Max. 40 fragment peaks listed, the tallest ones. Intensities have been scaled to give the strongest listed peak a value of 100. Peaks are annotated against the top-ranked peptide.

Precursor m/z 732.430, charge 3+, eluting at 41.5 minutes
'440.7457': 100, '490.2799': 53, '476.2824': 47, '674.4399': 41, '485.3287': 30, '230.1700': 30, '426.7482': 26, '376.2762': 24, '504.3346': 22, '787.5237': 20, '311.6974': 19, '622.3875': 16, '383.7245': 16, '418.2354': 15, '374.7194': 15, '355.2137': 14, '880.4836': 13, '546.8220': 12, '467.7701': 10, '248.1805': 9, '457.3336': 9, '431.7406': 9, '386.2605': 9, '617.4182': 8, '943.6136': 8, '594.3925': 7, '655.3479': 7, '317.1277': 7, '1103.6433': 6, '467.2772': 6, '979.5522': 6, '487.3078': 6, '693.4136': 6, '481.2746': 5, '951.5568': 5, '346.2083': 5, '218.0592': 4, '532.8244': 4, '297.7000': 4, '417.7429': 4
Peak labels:
440.75: b7++
490.28: b8++
674.44: y4
485.33: b3
230.17: intact tag
376.28: y1
504.33: y2
787.52: y5
311.70: b4++
622.39: b4
383.72: b6++
374.72: b6-H2O++
355.21: b5++
880.48: b7
546.82: b9++
457.33: a3
431.74: b7-H2O++
386.26: b2
617.42: y3
943.61: y7
594.39: a4
655.35: b11++
317.13: int(C[Carbamidomethyl]GV)
1103.64: y8
979.55: b8
487.31: y2-NH3
481.27: b8-H2O++
951.56: a8
346.21: b5-H2O++
218.06: int(C[Carbamidomethyl]G)
Proposed peptide: [TMT6plex]-VGVHSGNVLC[Carbamidomethyl]GVIGLQK[TMT6plex]
P(correct): 99%
Close rivals: -
Modified residues: a TMT 6/10/11-plex tag on the N-terminus, carbamidomethylation on C10 and a TMT 6/10/11-plex tag on K17
Elemental formula: C91[13C]8H169N25[15N]2O26S
Measured neutral mass: 2194.268 Da
Order not fixed by the main ion series: V1-G2

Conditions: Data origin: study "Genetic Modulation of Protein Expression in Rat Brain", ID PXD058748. Organism of origin: Rattus norvegicus. Sample details: material: whole brain. Peptides were generated by digestion with trypsin. Mass spectrometer: Orbitrap Fusion. Fragmentation method: HCD.